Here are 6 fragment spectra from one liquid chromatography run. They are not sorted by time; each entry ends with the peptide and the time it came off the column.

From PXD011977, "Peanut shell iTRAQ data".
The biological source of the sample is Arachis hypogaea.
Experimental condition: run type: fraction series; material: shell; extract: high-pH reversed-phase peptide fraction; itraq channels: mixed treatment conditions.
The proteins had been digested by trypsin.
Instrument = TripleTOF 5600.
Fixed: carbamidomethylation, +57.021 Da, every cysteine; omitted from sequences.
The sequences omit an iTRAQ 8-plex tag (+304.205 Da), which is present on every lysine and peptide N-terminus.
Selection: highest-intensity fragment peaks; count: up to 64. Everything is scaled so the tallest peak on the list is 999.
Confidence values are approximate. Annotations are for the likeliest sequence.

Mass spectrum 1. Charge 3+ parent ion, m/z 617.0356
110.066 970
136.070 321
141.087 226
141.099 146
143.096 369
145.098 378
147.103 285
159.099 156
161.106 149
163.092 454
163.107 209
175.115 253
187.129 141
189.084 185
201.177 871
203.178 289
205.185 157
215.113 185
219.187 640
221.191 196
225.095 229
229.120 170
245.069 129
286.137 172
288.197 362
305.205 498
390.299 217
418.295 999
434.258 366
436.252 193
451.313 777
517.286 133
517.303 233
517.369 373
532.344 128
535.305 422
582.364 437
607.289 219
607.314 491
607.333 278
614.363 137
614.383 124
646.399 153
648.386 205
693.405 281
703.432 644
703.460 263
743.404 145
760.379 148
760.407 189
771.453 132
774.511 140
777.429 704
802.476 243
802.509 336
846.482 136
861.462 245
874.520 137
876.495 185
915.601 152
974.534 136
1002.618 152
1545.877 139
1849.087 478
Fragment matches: y_1 = 451.313 | y_2 = 582.364 | b_1 = 418.295 | b_2 = 517.369 | b_3 = 646.399 | b_4 = 703.432 | b_5 = 802.509 | b_7 = 1002.618 | a_1 = 390.299 | a_5 = 774.511 | parent = 1849.087
Possible peptides:
1) IVEGVLSHQMK (confidence 99%)
Eluted at 26.2 min

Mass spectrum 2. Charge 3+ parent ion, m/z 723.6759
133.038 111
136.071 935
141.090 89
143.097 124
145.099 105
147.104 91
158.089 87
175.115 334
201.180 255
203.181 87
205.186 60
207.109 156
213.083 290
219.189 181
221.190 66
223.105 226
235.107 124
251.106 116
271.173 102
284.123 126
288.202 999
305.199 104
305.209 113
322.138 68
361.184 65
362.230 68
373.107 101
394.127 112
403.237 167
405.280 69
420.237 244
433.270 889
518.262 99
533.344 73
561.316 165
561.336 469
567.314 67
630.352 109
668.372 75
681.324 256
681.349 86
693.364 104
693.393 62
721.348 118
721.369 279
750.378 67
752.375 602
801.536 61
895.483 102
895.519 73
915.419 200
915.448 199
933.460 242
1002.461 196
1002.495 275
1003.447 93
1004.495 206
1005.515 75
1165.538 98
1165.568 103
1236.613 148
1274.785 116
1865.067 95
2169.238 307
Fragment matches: y_2 = 288.202 | y_3 = 403.237 | y_4 = 518.262 | y_5 = 681.324 | y_6 = 752.375 | y_7 = 915.419 | y_8 = 1002.461 | y_9 = 1165.538 | b_1 = 433.270 | b_2 = 561.336 | b_3 = 721.369 | b_5 = 933.460 | b_6 = 1004.495 | y_2-NH3 = 271.173 | b_5-H2O = 915.448 | a_1 = 405.280 | a_2 = 533.344 | a_3 = 693.364 | int. YDD = 394.127
Possible peptides:
1) QQCPDAYSYAYDDLR (confidence 99%)
Eluted at 20.8 min

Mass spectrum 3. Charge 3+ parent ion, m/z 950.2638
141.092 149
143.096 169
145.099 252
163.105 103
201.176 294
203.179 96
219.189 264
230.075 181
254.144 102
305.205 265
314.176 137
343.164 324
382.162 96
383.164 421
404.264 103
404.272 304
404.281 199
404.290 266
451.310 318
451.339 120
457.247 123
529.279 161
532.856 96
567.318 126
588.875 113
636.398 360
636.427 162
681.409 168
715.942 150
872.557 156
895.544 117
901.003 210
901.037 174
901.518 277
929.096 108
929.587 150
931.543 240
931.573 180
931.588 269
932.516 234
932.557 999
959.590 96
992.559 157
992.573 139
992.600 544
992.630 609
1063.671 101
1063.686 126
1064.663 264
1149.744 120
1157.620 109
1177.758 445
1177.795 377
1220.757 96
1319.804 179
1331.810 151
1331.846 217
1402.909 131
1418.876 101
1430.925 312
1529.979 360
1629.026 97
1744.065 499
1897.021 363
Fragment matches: y_1 = 451.310 | y_3 = 681.409 | y_5 = 895.544 | y_6 = 992.600 | b_4 = 1064.663 | b_5 = 1177.758 | b_7 = 1331.810 | b_8(2+) = 715.942 | b_9 = 1529.979 | b_10 = 1629.026 | b_11 = 1744.065
Possible peptides:
1) KNVNLPGVVVDLPTLTEK (confidence 99%)
Eluted at 34.3 min

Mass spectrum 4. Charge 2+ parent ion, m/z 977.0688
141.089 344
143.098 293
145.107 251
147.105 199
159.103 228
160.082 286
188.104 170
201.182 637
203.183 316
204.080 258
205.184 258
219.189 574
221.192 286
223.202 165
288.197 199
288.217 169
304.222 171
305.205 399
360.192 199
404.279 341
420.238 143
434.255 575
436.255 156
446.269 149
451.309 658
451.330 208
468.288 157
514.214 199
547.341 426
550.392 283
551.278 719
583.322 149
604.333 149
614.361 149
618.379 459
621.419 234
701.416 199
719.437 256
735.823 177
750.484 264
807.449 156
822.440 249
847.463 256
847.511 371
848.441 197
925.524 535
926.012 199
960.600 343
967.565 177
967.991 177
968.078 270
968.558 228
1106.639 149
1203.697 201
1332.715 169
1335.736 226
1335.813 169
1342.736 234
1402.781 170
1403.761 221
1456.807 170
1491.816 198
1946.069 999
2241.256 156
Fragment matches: y_1 = 451.309 | y_2 = 550.392 | y_3 = 621.419 | y_7 = 1106.639 | y_9 = 1335.736 | b_1 = 434.255 | b_2 = 547.341 | b_3 = 618.379 | b_4 = 719.437 | b_9 = 1332.715 | b_4-H2O = 701.416 | parent-NH3(2+) = 968.558
Possible peptides:
1) ELATQIQDEAVK (confidence 99%)
Eluted at 20.2 min

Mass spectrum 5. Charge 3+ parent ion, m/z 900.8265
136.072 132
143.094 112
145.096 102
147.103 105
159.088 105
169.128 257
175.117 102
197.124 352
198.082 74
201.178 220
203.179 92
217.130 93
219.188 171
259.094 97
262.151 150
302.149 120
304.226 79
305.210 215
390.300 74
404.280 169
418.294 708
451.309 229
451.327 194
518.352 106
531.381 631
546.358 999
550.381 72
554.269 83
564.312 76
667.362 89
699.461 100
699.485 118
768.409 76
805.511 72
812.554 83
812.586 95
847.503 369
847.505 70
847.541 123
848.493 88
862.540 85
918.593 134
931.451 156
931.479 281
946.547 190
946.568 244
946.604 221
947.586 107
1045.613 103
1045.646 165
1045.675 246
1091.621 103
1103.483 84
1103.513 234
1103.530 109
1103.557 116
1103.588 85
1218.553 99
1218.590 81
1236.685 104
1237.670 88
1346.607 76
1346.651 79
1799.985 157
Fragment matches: y_1 = 175.117 | y_2 = 262.151 | y_7 = 931.451 | y_9 = 1103.513 | y_11 = 1346.607 | b_1 = 418.294 | b_2 = 546.358 | b_5 = 847.503 | b_6 = 946.568 | b_7 = 1045.646 | a_1 = 390.300 | a_2 = 518.352 | int. PFG = 302.149
Possible peptides:
1) LQPFGVVPVIQDGDYTLYESR (confidence 99%)
Eluted at 48.4 min

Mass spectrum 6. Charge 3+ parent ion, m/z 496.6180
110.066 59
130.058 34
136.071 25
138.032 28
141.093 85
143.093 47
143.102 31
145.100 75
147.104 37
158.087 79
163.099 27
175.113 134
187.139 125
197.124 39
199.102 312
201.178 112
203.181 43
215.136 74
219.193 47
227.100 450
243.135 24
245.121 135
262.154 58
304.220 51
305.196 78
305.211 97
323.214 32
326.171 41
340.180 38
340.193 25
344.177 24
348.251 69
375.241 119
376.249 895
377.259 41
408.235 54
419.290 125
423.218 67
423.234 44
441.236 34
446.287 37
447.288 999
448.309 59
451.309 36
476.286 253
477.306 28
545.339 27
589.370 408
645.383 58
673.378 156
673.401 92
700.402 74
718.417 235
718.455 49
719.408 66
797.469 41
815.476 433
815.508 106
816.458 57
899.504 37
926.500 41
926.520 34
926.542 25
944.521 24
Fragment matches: y_2 = 262.154 | y_3 = 375.241 | y_4 = 476.286 | y_5 = 589.370 | y_6 = 718.417 | y_7 = 815.476 | y_7(2+) = 408.235 | y_8 = 944.521 | b_1 = 376.249 | b_2 = 447.288 | b_4 = 673.378 | y_2-NH3 = 245.121 | y_6-H2O = 700.402 | y_7-H2O = 797.469 | y_8-H2O = 926.500 | a_1 = 348.251 | a_2 = 419.290 | int. EI = 243.135 | int. PEIT = 441.236
Possible peptides:
1) AAPEPEITISR (confidence 99%)
Eluted at 13.9 min